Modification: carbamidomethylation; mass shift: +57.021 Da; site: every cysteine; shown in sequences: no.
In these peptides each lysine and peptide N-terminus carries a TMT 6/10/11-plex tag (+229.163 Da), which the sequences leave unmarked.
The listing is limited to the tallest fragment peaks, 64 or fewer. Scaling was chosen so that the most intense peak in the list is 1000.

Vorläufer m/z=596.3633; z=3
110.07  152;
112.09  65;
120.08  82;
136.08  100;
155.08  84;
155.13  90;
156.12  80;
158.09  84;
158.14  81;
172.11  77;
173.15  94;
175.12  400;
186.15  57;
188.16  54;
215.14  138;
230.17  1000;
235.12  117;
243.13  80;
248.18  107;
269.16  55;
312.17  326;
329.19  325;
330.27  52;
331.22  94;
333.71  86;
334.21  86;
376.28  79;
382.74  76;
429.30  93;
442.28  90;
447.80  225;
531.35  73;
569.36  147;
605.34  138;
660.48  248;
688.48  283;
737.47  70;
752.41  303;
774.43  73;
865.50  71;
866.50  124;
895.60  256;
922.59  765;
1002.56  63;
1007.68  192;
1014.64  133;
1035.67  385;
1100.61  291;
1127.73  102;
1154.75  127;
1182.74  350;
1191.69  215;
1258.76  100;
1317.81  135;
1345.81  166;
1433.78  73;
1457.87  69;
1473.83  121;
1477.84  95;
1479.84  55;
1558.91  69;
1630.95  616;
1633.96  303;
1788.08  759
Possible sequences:
1. TKPHLFYIPGR (prob. 99%)
PTMs: only the fixed ones | Molecular formula: C80[13C]8H137N19[15N]2O18 | Calculated mass: 1786.0660 Da | Precursor error: +1.2 ppm | Share of listed intensity explained: 52% | Cleavages seen: 9 of 10 | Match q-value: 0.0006 | Protein: Pinin (PNN, Q9H307) | Residues: 237-247 | Protein's organism: Homo sapiens | Neutral mass: 1786.068 Da | Order taken from the database: P9-G10
Peak assignments: 230.17 is tag ion | 922.59 is b4 | 175.12 is y1 | 1035.67 is b5 | 1182.74 is b6 | 312.17 is y3-NH3 | 329.19 is y3 | 752.41 is y6 | 688.48 is b2 | 660.48 is a2 | 1007.68 is a5 | 1345.81 is b7 | 110.07 is imm. H | 605.34 is y5 | 1317.81 is a7 | 1154.75 is a6 | 136.08 is imm. Y | 331.22 is b1 | 442.28 is y4 | 158.09 is y1-NH3 | 120.08 is imm. F | 865.50 is y7 | 112.09 is imm. R-NH3 | 1002.56 is y8

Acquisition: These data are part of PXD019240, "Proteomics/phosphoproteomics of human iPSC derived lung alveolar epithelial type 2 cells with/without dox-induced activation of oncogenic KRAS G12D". Source organism: Homo sapiens. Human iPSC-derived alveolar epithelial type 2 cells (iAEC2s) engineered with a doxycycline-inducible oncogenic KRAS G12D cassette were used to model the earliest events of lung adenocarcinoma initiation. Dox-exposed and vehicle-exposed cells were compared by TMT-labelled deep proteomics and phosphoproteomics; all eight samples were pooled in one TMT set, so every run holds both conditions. Sample conditions: strain: iPSC line with NKX2-1 GFP and SFTPC tdTomato reporters; material: iPSC-derived alveolar epithelial type 2 cells; genotype: doxycycline-inducible KRAS G12D in AAVS1; extract: whole proteome; tmt mix: doxycycline vs vehicle. The protease here was trypsin. MS/MS acquired on Q Exactive HF-X. Where isotope peaks gave a fragment's charge, it was converted to its singly charged m/z.